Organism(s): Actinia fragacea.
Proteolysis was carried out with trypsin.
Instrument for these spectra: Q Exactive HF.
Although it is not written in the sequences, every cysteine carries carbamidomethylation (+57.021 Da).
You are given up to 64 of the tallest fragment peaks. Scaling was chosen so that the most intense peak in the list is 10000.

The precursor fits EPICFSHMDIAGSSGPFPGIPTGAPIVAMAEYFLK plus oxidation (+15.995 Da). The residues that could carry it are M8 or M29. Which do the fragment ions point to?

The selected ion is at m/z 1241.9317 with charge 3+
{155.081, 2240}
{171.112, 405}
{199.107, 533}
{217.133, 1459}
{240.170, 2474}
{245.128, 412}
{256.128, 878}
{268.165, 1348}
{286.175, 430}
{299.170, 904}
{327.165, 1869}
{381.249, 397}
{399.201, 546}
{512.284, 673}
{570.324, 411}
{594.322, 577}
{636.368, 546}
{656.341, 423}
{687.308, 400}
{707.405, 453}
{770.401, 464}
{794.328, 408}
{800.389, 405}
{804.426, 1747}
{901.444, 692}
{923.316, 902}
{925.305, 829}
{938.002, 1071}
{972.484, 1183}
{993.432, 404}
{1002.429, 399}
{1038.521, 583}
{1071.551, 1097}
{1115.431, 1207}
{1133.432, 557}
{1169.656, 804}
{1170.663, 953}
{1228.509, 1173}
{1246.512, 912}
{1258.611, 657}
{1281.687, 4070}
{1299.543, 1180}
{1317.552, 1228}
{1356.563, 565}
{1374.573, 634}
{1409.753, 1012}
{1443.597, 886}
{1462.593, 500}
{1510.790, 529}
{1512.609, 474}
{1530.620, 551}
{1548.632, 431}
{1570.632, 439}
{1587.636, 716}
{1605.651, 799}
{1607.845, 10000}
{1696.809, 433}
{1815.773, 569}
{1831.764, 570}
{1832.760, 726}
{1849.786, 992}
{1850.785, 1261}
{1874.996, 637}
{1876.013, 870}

y15++ at 804.426, y11+ at 1281.687 and y15+ at 1607.845 can be explained by M8 but not by M29. M8 carries the modification: EPICFSHM(ox)DIAGSSGPFPGIPTGAPIVAMAEYFLK.

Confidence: near certain
Fragment ions: y4+ 570.324 | y6+ 770.401 | y7+ 901.444 | y8+ 972.484 | y9+ 1071.551 | y11+ 1281.687 | y13+ 1409.753 | y14+ 1510.790 | y15+ 1607.845 | y15++ 804.426 | y18+ 1874.996 | y18++ 938.002 | b9+ 1133.432 | b10+ 1246.512 | b11+ 1317.552 | b12+ 1374.573 | b14+ 1548.632 | b15+ 1605.651 | b17+ 1849.786 | b19++ 1002.429 | b9-H2O+ 1115.431 | b10-H2O+ 1228.509 | b11-H2O+ 1299.543 | b12-H2O+ 1356.563 | b13-H2O+ 1443.597 | b14-H2O+ 1530.620 | b15-H2O+ 1587.636 | b15-H2O++ 794.328 | b17-H2O+ 1831.764 | b19-H2O++ 993.432 | a2+ 199.107 | internal-GP 155.081 | internal-GI 171.112 | internal-PF-CO 217.133 | internal-PF 245.128 | internal-PTG 256.128 | internal-PGI 268.165 | internal-PTGA 327.165 | internal-APIV 381.249 | internal-GPFP 399.201 | internal-PFPGI 512.284 | b17-H2O+ isotope 1832.760 | b17+ isotope 1850.785 | y18+ isotope 1876.013